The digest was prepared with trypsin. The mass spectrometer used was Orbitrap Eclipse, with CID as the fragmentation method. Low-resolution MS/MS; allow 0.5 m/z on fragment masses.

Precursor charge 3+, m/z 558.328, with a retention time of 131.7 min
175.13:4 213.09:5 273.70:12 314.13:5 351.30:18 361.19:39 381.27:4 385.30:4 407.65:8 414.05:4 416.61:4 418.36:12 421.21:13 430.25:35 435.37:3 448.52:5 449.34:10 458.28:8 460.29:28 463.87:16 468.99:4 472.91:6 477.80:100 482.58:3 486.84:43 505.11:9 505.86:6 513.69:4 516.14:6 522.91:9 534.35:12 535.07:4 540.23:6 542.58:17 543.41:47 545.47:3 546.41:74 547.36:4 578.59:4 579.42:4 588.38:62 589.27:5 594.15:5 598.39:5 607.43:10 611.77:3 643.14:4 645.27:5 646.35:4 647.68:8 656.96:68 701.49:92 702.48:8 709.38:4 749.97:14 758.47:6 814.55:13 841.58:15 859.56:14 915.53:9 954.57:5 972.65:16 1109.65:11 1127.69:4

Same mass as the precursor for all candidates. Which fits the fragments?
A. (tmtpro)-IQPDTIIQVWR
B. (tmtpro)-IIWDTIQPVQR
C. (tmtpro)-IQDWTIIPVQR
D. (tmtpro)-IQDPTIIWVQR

It is A, (tmtpro)-IQPDTIIQVWR.

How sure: 0.99
Peak annotations: y1 175.13; b2++ 273.70; y5++ 351.30; y2 361.19; b1 418.36; b5-H2O++ 421.21; b5++ 430.25; y7-H2O++ 449.34; y7++ 458.28; y3 460.29; b6-H2O++ 477.80; b6++ 486.84; b7-H2O++ 534.35; b7++ 543.41; b2 546.41; b2 isotope 547.36; y4 588.38; y4 isotope 589.27; b8-H2O++ 598.39; b8++ 607.43; b9++ 656.96; y5 701.49; y5 isotope 702.48; b10++ 749.97; b4 758.47; y6 814.55; b5-H2O 841.58; b5 859.56; y7 915.53; b6-H2O 954.57; b6 972.65; y9-H2O 1109.65; y9 1127.69